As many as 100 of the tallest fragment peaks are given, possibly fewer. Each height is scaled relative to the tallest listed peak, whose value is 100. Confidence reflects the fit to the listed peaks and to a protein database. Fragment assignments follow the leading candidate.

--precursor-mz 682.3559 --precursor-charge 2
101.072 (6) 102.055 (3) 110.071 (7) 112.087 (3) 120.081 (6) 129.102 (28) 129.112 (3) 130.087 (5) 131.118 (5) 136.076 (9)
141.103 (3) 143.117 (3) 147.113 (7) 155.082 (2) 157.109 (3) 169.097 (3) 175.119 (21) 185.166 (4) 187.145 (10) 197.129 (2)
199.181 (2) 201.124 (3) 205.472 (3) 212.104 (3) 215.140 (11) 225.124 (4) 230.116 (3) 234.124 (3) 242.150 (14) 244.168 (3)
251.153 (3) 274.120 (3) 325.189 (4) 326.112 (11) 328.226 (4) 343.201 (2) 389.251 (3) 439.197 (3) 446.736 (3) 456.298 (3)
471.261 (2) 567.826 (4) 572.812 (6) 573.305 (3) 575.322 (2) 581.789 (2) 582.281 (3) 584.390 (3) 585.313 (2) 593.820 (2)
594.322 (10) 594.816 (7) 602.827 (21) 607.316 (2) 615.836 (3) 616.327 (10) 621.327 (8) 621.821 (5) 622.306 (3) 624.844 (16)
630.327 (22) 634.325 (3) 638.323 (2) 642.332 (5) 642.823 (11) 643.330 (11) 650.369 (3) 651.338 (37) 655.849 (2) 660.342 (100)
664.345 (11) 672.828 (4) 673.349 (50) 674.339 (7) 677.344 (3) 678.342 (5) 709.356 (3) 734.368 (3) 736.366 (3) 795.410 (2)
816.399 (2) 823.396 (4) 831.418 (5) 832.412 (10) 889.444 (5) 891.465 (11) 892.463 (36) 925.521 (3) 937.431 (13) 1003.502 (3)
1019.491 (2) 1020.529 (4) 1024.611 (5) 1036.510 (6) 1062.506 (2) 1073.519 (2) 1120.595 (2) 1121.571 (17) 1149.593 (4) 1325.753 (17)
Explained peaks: 673.349 = p-H2O^2, 175.119 = y1, 937.431 = y7, 215.140 = b2, 326.112 = y2, 187.145 = a2, 1036.510 = y8, 328.226 = b3, 823.396 = y6, 1149.593 = y9, 925.521 = b8, 157.109 = y1-H2O, 112.087 = imm R-NH3, 129.112 = imm R, 439.197 = y3, 197.129 = b2-H2O
Sequences that fit:
#1 TLLVNNNRIC(triox)R (confidence 0.60)

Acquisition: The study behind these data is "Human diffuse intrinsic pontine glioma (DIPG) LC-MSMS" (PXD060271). Sample organism: Homo sapiens. Sample details: material: cells; extract: anti-Flag immunoprecipitation. Digestion: trypsin. Fragmentation: HCD; instrument: Q Exactive HF.